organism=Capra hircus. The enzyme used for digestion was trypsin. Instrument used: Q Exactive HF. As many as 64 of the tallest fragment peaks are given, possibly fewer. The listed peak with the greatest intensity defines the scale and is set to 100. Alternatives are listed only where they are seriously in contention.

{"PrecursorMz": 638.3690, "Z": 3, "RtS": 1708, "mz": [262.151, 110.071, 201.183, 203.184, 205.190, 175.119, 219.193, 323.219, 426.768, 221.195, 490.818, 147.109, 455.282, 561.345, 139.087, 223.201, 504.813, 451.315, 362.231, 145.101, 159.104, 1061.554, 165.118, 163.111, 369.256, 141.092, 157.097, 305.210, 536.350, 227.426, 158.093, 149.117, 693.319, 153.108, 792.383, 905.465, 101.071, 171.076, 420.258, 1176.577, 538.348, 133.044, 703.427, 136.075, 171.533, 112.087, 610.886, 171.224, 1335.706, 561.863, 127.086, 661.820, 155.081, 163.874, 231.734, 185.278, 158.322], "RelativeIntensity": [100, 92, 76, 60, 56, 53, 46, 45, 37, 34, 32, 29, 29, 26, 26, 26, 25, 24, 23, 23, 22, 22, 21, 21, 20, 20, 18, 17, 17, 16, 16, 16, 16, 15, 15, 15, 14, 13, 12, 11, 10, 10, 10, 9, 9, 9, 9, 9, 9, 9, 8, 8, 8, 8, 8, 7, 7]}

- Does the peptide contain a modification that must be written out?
  Yes, report an iTRAQ 8-plex tag on the N-terminus and an iTRAQ 8-plex tag on K1.

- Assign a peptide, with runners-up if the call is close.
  {"(+304.21)-K(+304.21)DGVLVSTQDSR": "99%"}

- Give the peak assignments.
  101.071 -> Q immonium | 112.087 -> R-17 immonium | 158.093 -> y1-17 | 175.119 -> y1 | 262.151 -> y2 | 305.210 -> tag ion | 369.256 -> b1^2 | 426.768 -> b2^2 | 455.282 -> b3^2 | 504.813 -> b4^2 | 610.886 -> b6^2 | 693.319 -> y6 | 792.383 -> y7 | 905.465 -> y8 | 1061.554 -> y10 | 1176.577 -> y11